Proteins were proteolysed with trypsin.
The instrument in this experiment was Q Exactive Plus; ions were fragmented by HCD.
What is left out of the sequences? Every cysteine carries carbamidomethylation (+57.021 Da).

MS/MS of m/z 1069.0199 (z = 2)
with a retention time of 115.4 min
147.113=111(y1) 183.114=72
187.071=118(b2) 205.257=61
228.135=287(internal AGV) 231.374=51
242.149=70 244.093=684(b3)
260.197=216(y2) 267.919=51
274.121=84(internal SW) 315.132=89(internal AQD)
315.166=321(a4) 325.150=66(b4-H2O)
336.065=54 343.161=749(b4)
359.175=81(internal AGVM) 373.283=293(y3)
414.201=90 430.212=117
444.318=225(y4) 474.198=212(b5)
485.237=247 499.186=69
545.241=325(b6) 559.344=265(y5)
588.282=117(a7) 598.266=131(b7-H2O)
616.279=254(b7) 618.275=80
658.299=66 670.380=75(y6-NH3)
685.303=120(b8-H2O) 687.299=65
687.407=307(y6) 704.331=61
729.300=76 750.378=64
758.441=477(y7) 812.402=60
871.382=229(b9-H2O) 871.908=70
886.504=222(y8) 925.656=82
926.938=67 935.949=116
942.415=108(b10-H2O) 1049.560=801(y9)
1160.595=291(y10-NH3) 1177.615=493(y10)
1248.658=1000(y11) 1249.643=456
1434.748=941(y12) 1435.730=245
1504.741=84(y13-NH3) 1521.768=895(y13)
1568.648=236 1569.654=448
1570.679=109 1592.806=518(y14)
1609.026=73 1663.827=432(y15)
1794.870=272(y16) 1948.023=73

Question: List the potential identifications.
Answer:
1. DAGVMAASWAQYQAQDALIK - 0.99

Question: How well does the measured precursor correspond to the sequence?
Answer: Theoretical m/z = 1069.0228, thus error = -2.7 ppm.

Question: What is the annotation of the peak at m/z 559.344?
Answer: Peak m/z 559.344 -> y5: the last 5 residues (DALIK), charge 1+.

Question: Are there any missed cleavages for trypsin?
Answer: Missed cleavages: none.